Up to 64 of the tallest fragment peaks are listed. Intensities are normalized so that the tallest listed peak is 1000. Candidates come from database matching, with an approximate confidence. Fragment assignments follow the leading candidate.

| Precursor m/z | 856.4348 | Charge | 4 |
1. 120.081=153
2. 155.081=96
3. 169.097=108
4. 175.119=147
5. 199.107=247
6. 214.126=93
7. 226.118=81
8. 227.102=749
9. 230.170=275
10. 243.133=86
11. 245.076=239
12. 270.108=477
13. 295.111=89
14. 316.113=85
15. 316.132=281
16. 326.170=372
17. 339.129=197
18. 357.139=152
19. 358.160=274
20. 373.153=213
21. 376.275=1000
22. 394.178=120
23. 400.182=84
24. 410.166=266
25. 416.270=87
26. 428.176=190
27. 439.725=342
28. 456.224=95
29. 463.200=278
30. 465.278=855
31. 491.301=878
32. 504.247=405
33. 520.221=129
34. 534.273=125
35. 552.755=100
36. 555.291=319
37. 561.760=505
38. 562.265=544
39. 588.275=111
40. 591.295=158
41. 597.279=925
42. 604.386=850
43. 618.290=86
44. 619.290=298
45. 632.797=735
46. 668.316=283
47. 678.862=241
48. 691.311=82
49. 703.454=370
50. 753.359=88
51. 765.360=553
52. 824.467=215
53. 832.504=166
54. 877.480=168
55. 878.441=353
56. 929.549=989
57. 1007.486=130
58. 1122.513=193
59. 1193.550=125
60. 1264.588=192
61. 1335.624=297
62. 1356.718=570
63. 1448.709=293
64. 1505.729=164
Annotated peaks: 376.275 -> y1 | 491.301 -> y2 | 604.386 -> y3 | 703.454 -> y4 | 832.504 -> y5 | 929.549 -> y6 | 465.278 -> y6 2+ | 1356.718 -> y11 | 678.862 -> y11 2+ | 618.290 -> b4 | 765.360 -> b5 | 878.441 -> b6 | 1007.486 -> b7 | 1122.513 -> b8 | 1193.550 -> b9 | 1264.588 -> b10 | 1335.624 -> b11 | 1448.709 -> b12 | 1505.729 -> b13 | 456.224 -> b2-H2O | 155.081 -> internal-GP | 169.097 -> internal-PA | 199.107 -> internal-PE-CO | 226.118 -> internal-GPA | 227.102 -> internal-PE | 243.133 -> internal-LE | 245.076 -> internal-ED | 270.108 -> internal-PGD | 295.111 -> internal-M[+15.9949]F | 316.113 -> internal-EDA | 316.132 -> internal-PAM[+15.9949] | 326.170 -> internal-PEV | 357.139 -> internal-PGDS | 358.160 -> internal-LED | 373.153 -> internal-GPAM[+15.9949] | 394.178 -> internal-M[+15.9949]FV | 428.176 -> internal-PGDSA | 463.200 -> internal-PAM[+15.9949]F | 562.265 -> internal-PAM[+15.9949]FV | 120.081 -> Imm-F | 230.170 -> cleaved tag
Peptide: [+229.1629]-EDSGFLEDAAALGPAM[+15.9949]FVPGDSAPEVLDK[+229.1629] [99%]
PTMs: a TMT 6/10/11-plex tag on the N-terminus, oxidation on M16 and a TMT 6/10/11-plex tag on K29
Chemical formula: C146[13C]8H238N32[15N]2O51S
Calculated mass: 3421.7005 Da
Backbone bonds with an ion: 17 of 28
Measured neutral mass: 3421.710 Da
Stretches of unproven order: E1-G4, P14-V18, P19-A23

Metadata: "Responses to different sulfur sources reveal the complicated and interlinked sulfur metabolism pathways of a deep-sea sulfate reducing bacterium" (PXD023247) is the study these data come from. Species sampled: Oceanidesulfovibrio marinus. Protease for the digest: trypsin. Precursors were fragmented using HCD; instrument: Q Exactive Plus.